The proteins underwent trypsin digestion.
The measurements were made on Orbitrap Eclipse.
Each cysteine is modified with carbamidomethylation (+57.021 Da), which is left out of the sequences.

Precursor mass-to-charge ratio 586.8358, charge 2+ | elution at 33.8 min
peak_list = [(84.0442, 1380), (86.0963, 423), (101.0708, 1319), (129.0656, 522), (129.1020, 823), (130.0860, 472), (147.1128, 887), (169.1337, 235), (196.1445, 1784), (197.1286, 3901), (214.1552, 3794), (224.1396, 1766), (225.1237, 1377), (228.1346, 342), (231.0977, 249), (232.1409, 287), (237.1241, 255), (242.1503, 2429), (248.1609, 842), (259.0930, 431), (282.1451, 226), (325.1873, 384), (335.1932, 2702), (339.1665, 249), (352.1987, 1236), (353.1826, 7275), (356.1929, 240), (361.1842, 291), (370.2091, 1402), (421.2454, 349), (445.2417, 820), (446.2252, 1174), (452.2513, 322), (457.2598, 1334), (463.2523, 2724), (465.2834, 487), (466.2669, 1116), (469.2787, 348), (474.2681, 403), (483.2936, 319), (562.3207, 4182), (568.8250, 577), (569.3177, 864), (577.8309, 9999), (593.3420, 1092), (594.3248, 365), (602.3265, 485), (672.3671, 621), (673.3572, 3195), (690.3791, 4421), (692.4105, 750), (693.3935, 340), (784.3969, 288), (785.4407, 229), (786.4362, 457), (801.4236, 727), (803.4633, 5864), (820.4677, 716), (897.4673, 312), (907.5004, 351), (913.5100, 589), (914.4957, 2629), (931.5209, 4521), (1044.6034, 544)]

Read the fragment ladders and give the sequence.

Precursor at m/z 586.8358 and 2+, hence neutral mass 1171.657 Da.

y ions: C-terminus first, starting mass water plus a proton (19.018):
y1 147.1128: +128.0950 = K
y2 248.1609: +101.0481 = T
y3 335.1932: +87.0323 = S
y4 463.2523: +128.0591 = Q
y5 562.3207: +99.0684 = V
y6 690.3791: +128.0584 = Q
y7 803.4633: +113.0842 = L/I
y8 931.5209: +128.0576 = Q
y9 1044.6034: +113.0825 = L/I
From the last y ion to the intact peptide (MH+): 128.06 = Q

The b-ion series, read from the N-terminus, with a start of 1.007 (one proton):
b2 242.1503: +241.1430 = possibly L/I + Q
b3 370.2091: +128.0588 = Q
b4 483.2936: +113.0845 = L/I

QLQLQVQSTK, calculated mass 1171.656 Da, is the peptide that was matched. Telling L from I takes more than these masses.

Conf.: 99%
Fragment annotation:
147.1128 → y1+
248.1609 → y2+
335.1932 → y3+
463.2523 → y4+
562.3207 → y5+
690.3791 → y6+
803.4633 → y7+
931.5209 → y8+
466.2669 → y8++
1044.6034 → y9+
242.1503 → b2+
370.2091 → b3+
483.2936 → b4+
129.1020 → y1-H2O+
130.0860 → y1-NH3+
445.2417 → y4-H2O+
446.2252 → y4-NH3+
672.3671 → y6-H2O+
673.3572 → y6-NH3+
786.4362 → y7-NH3+
913.5100 → y8-H2O+
914.4957 → y8-NH3+
457.2598 → y8-H2O++
224.1396 → b2-H2O+
225.1237 → b2-NH3+
352.1987 → b3-H2O+
353.1826 → b3-NH3+
465.2834 → b4-H2O+
593.3420 → b5-H2O+
594.3248 → b5-NH3+
692.4105 → b6-H2O+
693.3935 → b6-NH3+
820.4677 → b7-H2O+
907.5004 → b8-H2O+
101.0708 → a1+
214.1552 → a2+
577.8309 → parent-H2O++
228.1346 → internal QV
356.1929 → internal QVQ
469.2787 → internal QLQV
84.0442 → imm(Q-NH3)
86.0963 → imm(L/I)